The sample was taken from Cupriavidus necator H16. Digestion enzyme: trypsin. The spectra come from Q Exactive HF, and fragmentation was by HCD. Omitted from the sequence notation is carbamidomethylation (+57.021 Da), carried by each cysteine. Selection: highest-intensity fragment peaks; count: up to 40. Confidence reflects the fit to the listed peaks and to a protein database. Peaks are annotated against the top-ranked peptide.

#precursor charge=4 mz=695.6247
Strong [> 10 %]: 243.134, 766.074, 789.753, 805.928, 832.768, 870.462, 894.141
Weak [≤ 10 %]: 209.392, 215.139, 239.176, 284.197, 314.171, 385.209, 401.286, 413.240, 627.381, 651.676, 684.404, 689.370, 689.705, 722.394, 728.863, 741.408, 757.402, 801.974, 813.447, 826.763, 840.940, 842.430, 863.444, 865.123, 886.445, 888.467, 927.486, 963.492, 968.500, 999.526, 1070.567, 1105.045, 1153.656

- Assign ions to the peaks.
  401.286: y3 +ILR
627.381: y5 +PE
684.404: y6 +G
813.447: y7 +E
927.486: y8 +N
1153.656: y10 +IL
741.408: y13++ +GRD
805.928: y14++ +E
863.444: y15++ +N(+0.98)
651.676: y17+++ +AR
689.370: y18+++ +L
722.394: y19+++ +V
766.074: y20+++ +M
789.753: y21+++ +A
832.768: y22+++ +E
894.141: y24+++ +AL
284.197: b3 +VAL
413.240: b4 +E
870.462: b16++
968.500: y17-NH3++
215.139: internal LE-CO
243.134: internal LE
314.171: internal ALE
385.209: internal ALEA
689.705: y18+++ isotope

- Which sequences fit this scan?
  VALEAMVLARN(+0.98)EGRDILNEGPEILR
How sure: 0.98

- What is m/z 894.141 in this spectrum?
  The peak at m/z 894.141 is assigned to y24+++, which represents the last 24 residues (ALEAMVLARNEGRDILNEGPEILR), charge 3+.